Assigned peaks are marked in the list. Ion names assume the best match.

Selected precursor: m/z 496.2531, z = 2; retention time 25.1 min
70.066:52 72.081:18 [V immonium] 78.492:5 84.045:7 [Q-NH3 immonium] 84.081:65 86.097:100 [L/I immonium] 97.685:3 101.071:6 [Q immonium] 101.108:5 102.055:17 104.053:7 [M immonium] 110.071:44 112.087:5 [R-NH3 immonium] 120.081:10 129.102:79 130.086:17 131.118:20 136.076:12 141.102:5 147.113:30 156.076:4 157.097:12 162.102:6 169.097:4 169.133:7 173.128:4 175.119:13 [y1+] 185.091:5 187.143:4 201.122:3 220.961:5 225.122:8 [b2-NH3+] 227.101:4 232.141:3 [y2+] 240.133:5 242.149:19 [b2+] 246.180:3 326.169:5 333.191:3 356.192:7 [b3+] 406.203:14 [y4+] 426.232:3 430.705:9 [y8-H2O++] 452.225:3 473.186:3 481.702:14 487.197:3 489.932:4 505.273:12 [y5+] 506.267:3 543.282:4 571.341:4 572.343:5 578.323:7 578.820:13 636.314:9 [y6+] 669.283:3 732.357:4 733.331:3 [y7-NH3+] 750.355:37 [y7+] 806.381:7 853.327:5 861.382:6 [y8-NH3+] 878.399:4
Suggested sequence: IQNMVSSGR
Probability: 99%
Alternatives: none found
Mods: none; Mass error: -0.0 ppm; Matched intensity: 35%; Bond coverage: 6 of 8; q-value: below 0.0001; Protein match: Monofunctional C1-tetrahydrofolate synthase, mitochondrial (MTHFD1L, Q6UB35); Location: 327-335; Species: Homo sapiens

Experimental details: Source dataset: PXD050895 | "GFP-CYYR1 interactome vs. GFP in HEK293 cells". Species: Homo sapiens. Sample conditions: strain: HEK293; material: cell lysate; extract: GFP-Trap affinity pull-down. The protease used was trypsin. Which instrument and fragmentation? Q Exactive HF-X and HCD.